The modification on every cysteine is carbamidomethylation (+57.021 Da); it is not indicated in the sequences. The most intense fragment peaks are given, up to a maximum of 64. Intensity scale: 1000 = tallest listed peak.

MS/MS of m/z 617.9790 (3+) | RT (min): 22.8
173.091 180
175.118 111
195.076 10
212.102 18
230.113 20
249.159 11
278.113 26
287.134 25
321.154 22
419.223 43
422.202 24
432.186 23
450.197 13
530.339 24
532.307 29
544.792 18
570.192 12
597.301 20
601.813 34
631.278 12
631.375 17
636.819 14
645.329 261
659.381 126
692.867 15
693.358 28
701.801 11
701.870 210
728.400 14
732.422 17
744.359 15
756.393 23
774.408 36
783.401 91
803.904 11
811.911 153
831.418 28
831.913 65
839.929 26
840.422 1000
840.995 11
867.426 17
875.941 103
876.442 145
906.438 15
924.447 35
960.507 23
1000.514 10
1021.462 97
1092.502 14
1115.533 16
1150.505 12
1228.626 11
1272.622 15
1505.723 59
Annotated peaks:
- y1 +R, 175.118
- y4 +NIK, 530.339
- y5 +E, 659.381
- y6 +N[Deamidated], 774.408
- y9 2+ +ASR, 544.792
- y10 2+ +N, 601.813
- y11 2+ +S, 645.329
- y12 2+ +I, 701.870
- y13 2+ +Y, 783.401
- y14 2+ +G, 811.911
- y15 2+ +G, 840.422
- y16 2+ +A, 875.941
- b2 +TA, 173.091
- b3 +G, 230.113
- b4 +G, 287.134
- b5 +Y, 450.197
- y6-H2O, 756.393
- y8-NH3, 1000.514
- y11-NH3, 1272.622
- y11-NH3 2+, 636.819
- y12-H2O 2+, 692.867
- y12-NH3 2+, 693.358
- y15-H2O 2+, 831.418
- y15-NH3 2+, 831.913
- y16-NH3 2+, 867.426
- b3-H2O, 212.102
- b5-H2O, 432.186
- a5, 422.202
- int GGY, 278.113
- y16 2+ isotope, 876.442
Call: TAGGYISNASRN[Deamidated]ENIKR [confident]
Theoretical neutral mass: 1850.9235 Da; Precursor mass error: -4.5 ppm; From protein: SusC-like TonB-dependent receptor (Fjoh_4814, A5FAF5); Protein positions: 448-464; Organism: Flavobacterium johnsoniae

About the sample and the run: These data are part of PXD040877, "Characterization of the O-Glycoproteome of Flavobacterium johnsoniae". The sample derives from Flavobacterium johnsoniae UW101. Sample conditions: strain: UW101; extract: SDS-PAGE gel bands, trypsin digest. The peptides come from proteins digested with trypsin. What were the spectra measured on? Orbitrap Fusion Lumos.